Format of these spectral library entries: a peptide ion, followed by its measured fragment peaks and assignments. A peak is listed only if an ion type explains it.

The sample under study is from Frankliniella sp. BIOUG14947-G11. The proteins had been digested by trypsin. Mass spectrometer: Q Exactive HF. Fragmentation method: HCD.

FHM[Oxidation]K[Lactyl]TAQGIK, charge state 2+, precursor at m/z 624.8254
110.07 21 imm. H
120.08 14 imm. F
129.10 21 y1-H2O
130.09 17 y1-NH3
147.11 24 y1
257.14 22 a2
285.13 98 b2
317.22 9 y3
516.31 7 y5
551.29 77 y9^2+
617.36 23 y6
632.29 10 b4
964.51 100 y8
989.45 19 b8
1102.53 9 b9
How sure: good, 90%

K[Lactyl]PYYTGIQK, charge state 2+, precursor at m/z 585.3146
129.10 36 y1-H2O
130.09 25 y1-NH3
136.08 19 imm. Y
147.11 40 y1
173.13 48 a1
257.16 12 y2-H2O
258.14 23 y2-NH3
270.18 22 a2
275.17 12 y2
298.18 31 b2
435.23 7 YTGI internal
461.24 21 b3
485.26 76 y8^2+
546.32 20 y5
582.25 8 PYYTG internal
695.34 11 PYYTGI internal
709.39 54 y6
782.37 17 b6
872.45 79 y7
895.45 16 b7
952.48 9 y8-NH3
969.50 100 y8
How sure: good, 90%

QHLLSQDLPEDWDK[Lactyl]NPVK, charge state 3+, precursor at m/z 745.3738
110.07 19 imm. H
129.10 26 y1-H2O
147.11 21 y1
227.10 29 PE internal
244.09 12 QD internal
342.13 36 PED internal
343.23 25 y3
362.18 16 b3-NH3
379.21 20 b3
411.71 26 b7^2+
457.28 19 y4
492.29 22 b4
562.30 17 b5-NH3
641.30 13 y10-H2O^2+
650.31 100 y10^2+
657.39 33 y5
772.42 30 y6
804.40 33 b7-H2O
805.38 45 b7-NH3
822.41 70 b7
917.48 23 b8-H2O
935.49 71 b8
958.49 39 y7
1073.52 44 y8
1202.57 26 y9
1299.63 100 y10
How sure: good, 90%